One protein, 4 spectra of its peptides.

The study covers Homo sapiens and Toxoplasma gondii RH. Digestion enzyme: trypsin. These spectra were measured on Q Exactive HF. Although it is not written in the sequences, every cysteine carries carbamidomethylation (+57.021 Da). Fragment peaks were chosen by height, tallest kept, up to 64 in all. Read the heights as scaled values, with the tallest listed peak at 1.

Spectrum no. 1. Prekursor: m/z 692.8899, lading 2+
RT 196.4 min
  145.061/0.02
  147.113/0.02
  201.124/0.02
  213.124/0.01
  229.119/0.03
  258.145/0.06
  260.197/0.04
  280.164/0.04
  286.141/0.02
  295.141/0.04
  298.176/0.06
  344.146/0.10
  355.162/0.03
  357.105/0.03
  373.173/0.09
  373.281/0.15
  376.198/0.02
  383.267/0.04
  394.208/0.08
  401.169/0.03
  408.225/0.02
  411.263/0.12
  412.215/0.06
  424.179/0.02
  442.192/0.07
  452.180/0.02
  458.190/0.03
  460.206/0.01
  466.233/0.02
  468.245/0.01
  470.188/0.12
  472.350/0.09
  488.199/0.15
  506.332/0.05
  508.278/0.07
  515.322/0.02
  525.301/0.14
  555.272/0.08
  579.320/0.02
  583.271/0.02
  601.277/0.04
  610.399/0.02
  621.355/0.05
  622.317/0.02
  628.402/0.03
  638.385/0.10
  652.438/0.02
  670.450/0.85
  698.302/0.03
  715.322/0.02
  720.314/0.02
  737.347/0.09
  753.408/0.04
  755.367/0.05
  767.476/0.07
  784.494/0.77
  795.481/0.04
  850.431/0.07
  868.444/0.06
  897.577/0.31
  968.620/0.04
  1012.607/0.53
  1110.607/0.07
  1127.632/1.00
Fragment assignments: 147.113 -> y1, 260.197 -> y2, 373.281 -> y3, 472.350 -> y4, 670.450 -> y6, 784.494 -> y7, 897.577 -> y8, 1012.607 -> y9, 1127.632 -> y10, 145.061 -> b2, 258.145 -> b3, 373.173 -> b4, 488.199 -> b5, 601.277 -> b6, 715.322 -> b7, 652.438 -> y6-H2O, 1110.607 -> y10-NH3, 355.162 -> b4-H2O, 470.188 -> b5-H2O, 583.271 -> b6-H2O, 698.302 -> b7-NH3, 460.206 -> a5, 201.124 -> TV internal, 229.119 -> LD internal, 280.164 -> PTV-H2O internal, 286.141 -> GLD internal, 298.176 -> PTV internal, 344.146 -> LDD internal, 401.169 -> GLDD internal, 411.263 -> PTVL internal, 458.190 -> DDIN internal
Possible sequences:
- SGLDDINPTVLLK (prob. 99%)

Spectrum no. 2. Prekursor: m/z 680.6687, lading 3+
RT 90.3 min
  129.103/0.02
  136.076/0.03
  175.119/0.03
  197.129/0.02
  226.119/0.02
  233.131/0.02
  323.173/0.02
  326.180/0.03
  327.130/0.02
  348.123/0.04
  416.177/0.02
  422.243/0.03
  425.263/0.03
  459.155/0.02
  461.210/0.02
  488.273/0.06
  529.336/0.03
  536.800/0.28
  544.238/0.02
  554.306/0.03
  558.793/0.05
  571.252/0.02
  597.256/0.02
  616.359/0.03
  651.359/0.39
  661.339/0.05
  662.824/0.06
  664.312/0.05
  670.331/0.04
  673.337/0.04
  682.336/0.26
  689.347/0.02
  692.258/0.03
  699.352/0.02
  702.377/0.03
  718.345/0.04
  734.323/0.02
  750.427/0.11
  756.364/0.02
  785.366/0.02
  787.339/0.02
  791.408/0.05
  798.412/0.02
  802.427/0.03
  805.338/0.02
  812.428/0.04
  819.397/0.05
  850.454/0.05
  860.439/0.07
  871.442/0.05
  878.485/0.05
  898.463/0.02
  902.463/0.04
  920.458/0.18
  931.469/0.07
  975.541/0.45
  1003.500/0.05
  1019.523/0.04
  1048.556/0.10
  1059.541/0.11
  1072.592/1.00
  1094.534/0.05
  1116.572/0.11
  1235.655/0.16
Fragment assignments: 175.119 -> y1, 425.263 -> y3, 554.306 -> y4, 651.359 -> y5, 326.180 -> y5 2+, 750.427 -> y6, 878.485 -> y7, 975.541 -> y8, 488.273 -> y8 2+, 1072.592 -> y9, 536.800 -> y9 2+, 1235.655 -> y10, 416.177 -> b4, 692.258 -> b6, 805.338 -> b7, 327.130 -> b3-H2O, 197.129 -> VP internal, 226.119 -> PQ internal, 323.173 -> PPQ internal, 348.123 -> AEM(ox) internal, 422.243 -> PPQV internal, 461.210 -> AEM(ox)I internal, 136.076 -> imm. Y
Possible sequences:
- DTQAEM(ox)IYPPQVPEHLR (prob. 99%)

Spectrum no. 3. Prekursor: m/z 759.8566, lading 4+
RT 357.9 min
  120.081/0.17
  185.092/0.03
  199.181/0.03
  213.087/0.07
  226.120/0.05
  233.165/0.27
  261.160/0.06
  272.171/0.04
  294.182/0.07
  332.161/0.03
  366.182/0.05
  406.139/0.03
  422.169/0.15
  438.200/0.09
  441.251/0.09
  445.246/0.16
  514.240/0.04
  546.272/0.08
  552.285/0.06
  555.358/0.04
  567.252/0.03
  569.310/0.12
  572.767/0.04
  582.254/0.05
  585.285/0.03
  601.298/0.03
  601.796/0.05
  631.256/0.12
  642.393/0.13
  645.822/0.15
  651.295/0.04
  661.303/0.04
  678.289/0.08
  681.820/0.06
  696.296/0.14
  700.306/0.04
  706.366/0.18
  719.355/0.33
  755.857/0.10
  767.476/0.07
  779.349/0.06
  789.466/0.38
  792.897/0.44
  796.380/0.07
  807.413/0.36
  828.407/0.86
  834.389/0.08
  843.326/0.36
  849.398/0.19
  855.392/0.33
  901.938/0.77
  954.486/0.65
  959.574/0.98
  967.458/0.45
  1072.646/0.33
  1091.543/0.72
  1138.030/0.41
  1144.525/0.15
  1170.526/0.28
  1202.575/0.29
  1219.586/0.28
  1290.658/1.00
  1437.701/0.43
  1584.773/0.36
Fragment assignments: 294.182 -> y2, 441.251 -> y3, 569.310 -> y4, 706.366 -> y5, 807.413 -> y6, 954.486 -> y7, 1091.543 -> y8, 546.272 -> y8 2+, 1219.586 -> y9, 1290.658 -> y10, 645.822 -> y10 2+, 1437.701 -> y11, 719.355 -> y11 2+, 1584.773 -> y12, 792.897 -> y12 2+, 828.407 -> y13 2+, 901.938 -> y14 2+, 967.458 -> y15 2+, 855.392 -> y21 3+, 261.160 -> b2, 1202.575 -> y9-NH3, 601.298 -> y9-H2O 2+, 601.796 -> y9-NH3 2+, 552.285 -> b5-H2O, 1170.526 -> b11-CH4SO, 233.165 -> a2, 185.092 -> PD-CO internal, 213.087 -> PD internal, 226.120 -> PQ internal, 366.182 -> FAF internal, 406.139 -> GSNM(ox) internal, 438.200 -> PDPQ internal, 514.240 -> QHFT internal, 582.254 -> PDPQGS internal, 120.081 -> imm. F
Possible sequences:
- FIPDPQGSNM(ox)MFAFFAQHFTHQFFK (prob. 95%)
- FIPDPQGSNMM(ox)FAFFAQHFTHQFFK (prob. 5%)
The site of the modification is ambiguous.

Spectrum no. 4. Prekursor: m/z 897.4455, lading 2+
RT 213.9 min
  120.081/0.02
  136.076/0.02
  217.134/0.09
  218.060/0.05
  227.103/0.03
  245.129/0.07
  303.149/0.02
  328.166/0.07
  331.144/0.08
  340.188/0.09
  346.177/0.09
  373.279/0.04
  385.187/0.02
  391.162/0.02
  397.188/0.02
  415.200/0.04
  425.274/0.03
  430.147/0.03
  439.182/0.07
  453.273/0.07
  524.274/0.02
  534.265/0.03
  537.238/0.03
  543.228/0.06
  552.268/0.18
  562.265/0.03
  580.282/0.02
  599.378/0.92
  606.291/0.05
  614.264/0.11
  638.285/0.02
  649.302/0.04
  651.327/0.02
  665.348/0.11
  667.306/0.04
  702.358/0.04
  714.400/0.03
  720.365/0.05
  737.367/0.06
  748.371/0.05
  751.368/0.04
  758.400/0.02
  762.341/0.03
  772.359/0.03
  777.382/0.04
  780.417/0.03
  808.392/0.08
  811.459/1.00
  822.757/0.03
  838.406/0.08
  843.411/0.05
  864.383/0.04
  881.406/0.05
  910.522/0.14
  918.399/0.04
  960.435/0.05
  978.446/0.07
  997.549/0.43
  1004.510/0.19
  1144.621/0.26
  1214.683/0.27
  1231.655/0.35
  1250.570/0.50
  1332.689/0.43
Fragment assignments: 373.279 -> y3, 599.378 -> y5, 714.400 -> y6, 811.459 -> y7, 910.522 -> y8, 997.549 -> y9, 1144.621 -> y10, 1231.655 -> y11, 1332.689 -> y12, 218.060 -> b2, 217.134 -> PF-CO internal, 227.103 -> PE internal, 245.129 -> PF internal, 328.166 -> PFT-H2O internal, 340.188 -> PEL internal, 346.177 -> PFT internal, 439.182 -> PDPE internal, 453.273 -> PELI internal, 552.268 -> PDPEL internal, 665.348 -> PDPELI internal, 667.306 -> PFTSFS internal, 120.081 -> imm. F
Possible sequences:
- GCPFTSFSVPDPELIK (prob. 99%)

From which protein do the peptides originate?
Prostaglandin G/H synthase 2 (PTGS2, P35354, Homo sapiens).

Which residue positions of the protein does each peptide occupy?
FIPDPQGSNMMFAFFAQHFTHQFFK (173-197), DTQAEMIYPPQVPEHLR (254-270), GCPFTSFSVPDPELIK (560-575), SGLDDINPTVLLK (586-598).

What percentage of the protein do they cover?
71 of the 604 residues, or 12%.